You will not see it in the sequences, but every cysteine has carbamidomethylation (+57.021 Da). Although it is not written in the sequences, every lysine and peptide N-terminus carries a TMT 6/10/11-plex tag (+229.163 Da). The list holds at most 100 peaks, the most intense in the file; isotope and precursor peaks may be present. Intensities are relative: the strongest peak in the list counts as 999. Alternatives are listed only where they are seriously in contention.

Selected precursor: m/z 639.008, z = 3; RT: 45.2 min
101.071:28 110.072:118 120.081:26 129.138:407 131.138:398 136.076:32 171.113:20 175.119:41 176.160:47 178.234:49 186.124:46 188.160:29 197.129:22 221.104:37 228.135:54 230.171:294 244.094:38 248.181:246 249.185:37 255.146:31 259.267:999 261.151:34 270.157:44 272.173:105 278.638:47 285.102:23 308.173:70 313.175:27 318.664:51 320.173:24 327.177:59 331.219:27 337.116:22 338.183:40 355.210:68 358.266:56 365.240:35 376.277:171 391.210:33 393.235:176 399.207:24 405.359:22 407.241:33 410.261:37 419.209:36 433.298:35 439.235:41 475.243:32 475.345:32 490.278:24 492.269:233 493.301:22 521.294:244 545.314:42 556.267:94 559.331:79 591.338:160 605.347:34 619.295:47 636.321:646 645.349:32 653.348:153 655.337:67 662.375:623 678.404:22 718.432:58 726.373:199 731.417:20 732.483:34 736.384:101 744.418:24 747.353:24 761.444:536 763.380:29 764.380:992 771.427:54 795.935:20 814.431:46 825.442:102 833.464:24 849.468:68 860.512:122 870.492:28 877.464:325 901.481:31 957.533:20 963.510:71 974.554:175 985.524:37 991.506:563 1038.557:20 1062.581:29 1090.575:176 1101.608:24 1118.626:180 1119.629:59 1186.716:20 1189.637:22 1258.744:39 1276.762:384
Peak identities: 175.119 is y1 | 272.173 is y2 | 419.209 is y3 | 556.267 is y4 | 278.638 is y4++ | 655.337 is y5 | 726.373 is y6 | 825.442 is y7 | 1038.557 is y9 | 393.235 is b1 | 521.294 is b2 | 636.321 is b3 | 764.380 is b4 | 877.464 is b5 | 991.506 is b6 | 1090.575 is b7 | 1189.637 is b8 | 255.146 is y2-NH3 | 355.210 is y3-CH4SO | 492.269 is y4-CH4SO | 591.338 is y5-CH4SO | 662.375 is y6-CH4SO | 761.444 is y7-CH4SO | 860.512 is y8-CH4SO | 974.554 is y9-CH4SO | 619.295 is b3-NH3 | 747.353 is b4-NH3 | 365.240 is a1 | 493.301 is a2 | 736.384 is a4 | 849.468 is a5 | 963.510 is a6 | 1062.581 is a7 | 308.173 is AVH internal | 407.241 is VAVH internal | 101.071 is Q immonium | 110.072 is H immonium | 136.076 is Y immonium | 230.171 is intact tag | 129.138 is reporter | 131.138 is reporter
Match: YQDQLNVVAVHM[Oxidation]PR
Assignment confidence: confident, 99%
Chemical formula: C81[13C]4H136N23[15N]O24S; Calculated monoisotopic mass: 1913.9985 Da; Backbone bonds with an ion: 13 of 13; Protein: Thiol-disulfide oxidoreductase YkuV (ykuV, O31699); Position in protein: 58-71; Protein's organism: Bacillus subtilis; Precursor neutral mass: 1914.002 Da; Residues the ladder does not order: none

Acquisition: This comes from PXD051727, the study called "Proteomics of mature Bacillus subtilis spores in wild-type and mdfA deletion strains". The sample analysed here came from Bacillus subtilis PY79. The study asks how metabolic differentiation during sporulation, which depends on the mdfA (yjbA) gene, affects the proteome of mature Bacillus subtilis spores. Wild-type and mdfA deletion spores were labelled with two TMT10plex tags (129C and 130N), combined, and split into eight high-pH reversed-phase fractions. The protease used was trypsin. Tandem mass spectra were obtained on Orbitrap Fusion.